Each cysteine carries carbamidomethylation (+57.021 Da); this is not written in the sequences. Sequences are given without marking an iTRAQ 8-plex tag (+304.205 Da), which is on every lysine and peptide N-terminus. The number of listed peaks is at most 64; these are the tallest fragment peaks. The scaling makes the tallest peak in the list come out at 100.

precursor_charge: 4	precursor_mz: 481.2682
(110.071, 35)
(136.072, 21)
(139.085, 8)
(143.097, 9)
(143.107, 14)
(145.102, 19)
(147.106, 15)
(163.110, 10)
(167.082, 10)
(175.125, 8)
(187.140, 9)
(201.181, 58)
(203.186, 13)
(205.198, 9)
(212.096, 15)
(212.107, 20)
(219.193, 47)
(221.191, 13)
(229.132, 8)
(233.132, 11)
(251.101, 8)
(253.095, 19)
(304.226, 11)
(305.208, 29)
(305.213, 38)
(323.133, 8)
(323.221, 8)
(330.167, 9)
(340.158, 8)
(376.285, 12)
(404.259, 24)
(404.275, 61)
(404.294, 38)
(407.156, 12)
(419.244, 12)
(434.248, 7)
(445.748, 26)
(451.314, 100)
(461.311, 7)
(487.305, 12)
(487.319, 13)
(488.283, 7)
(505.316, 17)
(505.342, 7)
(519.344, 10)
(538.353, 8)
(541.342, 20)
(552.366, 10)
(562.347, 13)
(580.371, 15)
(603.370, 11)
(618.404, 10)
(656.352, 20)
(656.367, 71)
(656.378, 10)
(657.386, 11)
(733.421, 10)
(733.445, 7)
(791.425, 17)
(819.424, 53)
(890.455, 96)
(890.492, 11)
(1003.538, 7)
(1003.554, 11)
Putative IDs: {"VHDYAIPNQEK": "99%"}
Precursor mass error: -4.3 ppm
Explained intensity: 42%
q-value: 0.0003
Measured neutral mass: 1921.044 Da
Annotated peaks:
(110.071, 35) [Imm-H]
(136.072, 21) [?]
(139.085, 8) [?]
(143.097, 9) [?]
(143.107, 14) [?]
(145.102, 19) [?]
(147.106, 15) [?]
(163.110, 10) [?]
(167.082, 10) [?]
(175.125, 8) [?]
(187.140, 9) [?]
(201.181, 58) [?]
(203.186, 13) [?]
(205.198, 9) [?]
(212.096, 15) [?]
(212.107, 20) [?]
(219.193, 47) [?]
(221.191, 13) [?]
(229.132, 8) [?]
(233.132, 11) [?]
(251.101, 8) [?]
(253.095, 19) [?]
(304.226, 11) [?]
(305.208, 29) [?]
(305.213, 38) [tag ion]
(323.133, 8) [?]
(323.221, 8) [?]
(330.167, 9) [?]
(340.158, 8) [int. PNQ]
(376.285, 12) [a1]
(404.259, 24) [?]
(404.275, 61) [b1]
(404.294, 38) [?]
(407.156, 12) [?]
(419.244, 12) [?]
(434.248, 7) [?]
(445.748, 26) [?]
(451.314, 100) [y1]
(461.311, 7) [?]
(487.305, 12) [?]
(487.319, 13) [?]
(488.283, 7) [?]
(505.316, 17) [?]
(505.342, 7) [?]
(519.344, 10) [?]
(538.353, 8) [?]
(541.342, 20) [b2]
(552.366, 10) [?]
(562.347, 13) [y2-H2O]
(580.371, 15) [y2]
(603.370, 11) [?]
(618.404, 10) [?]
(656.352, 20) [?]
(656.367, 71) [b3]
(656.378, 10) [?]
(657.386, 11) [?]
(733.421, 10) [?]
(733.445, 7) [?]
(791.425, 17) [?]
(819.424, 53) [b4]
(890.455, 96) [b5]
(890.492, 11) [?]
(1003.538, 7) [?]
(1003.554, 11) [b6]

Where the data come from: Organism: Arachis hypogaea. Experimental condition: run type: fraction series; material: shell; extract: high-pH reversed-phase peptide fraction; itraq channels: mixed treatment conditions. Protein cleavage by trypsin. Mass spectrometer used: TripleTOF 5600.